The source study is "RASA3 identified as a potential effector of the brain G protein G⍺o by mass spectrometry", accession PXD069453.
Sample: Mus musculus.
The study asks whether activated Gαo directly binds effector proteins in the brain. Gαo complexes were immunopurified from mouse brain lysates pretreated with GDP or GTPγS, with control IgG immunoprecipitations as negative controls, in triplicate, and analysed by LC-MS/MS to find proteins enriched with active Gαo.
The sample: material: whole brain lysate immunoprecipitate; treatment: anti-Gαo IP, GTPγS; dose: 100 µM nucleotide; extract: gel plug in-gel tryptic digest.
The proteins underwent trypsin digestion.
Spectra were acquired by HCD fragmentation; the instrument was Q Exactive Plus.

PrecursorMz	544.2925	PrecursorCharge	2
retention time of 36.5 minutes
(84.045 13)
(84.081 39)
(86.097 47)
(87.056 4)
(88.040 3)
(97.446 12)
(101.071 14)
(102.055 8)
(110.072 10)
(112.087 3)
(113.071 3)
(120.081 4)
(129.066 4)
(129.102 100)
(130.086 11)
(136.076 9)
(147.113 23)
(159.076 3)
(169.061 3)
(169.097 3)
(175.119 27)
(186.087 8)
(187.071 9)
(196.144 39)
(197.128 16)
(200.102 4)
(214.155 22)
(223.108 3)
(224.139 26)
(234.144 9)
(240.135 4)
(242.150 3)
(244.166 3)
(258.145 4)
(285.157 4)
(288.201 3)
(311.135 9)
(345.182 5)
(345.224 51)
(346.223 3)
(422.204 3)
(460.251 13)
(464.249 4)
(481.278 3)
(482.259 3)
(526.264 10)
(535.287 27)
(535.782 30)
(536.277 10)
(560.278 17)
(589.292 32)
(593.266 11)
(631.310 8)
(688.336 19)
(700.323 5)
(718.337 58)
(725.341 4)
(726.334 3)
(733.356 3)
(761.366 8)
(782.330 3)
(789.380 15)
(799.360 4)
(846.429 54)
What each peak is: 175.119 y(1) | 288.201 y(2) | 345.224 y(3) | 460.251 y(4) | 589.292 y(5) | 718.337 y(6) | 846.429 y(7) | 242.150 b(2) | 700.323 y(6)-18 | 224.139 b(2)-18 | 481.278 b(4)-18 | 482.259 b(4)-17 | 725.341 b(6)-18 | 726.334 b(6)-17 | 101.071 a(1) | 214.155 a(2) | 535.287 prec-18^2 | 535.782 prec-17^2 | 240.135 internal-KE-18 | 258.145 internal-KE | 84.045 imm E-18 | 84.081 imm K-17 | 86.097 imm L/I | 88.040 imm D | 102.055 imm E | 112.087 imm R-17
Matches:
  QLKEEDGLR	99%
Modifications: none
Elemental formula: C45H78N14O17
Matched intensity: 54%
Bonds covered: 7 of 8
Organism: Mus musculus
Observed mass: 1086.570 Da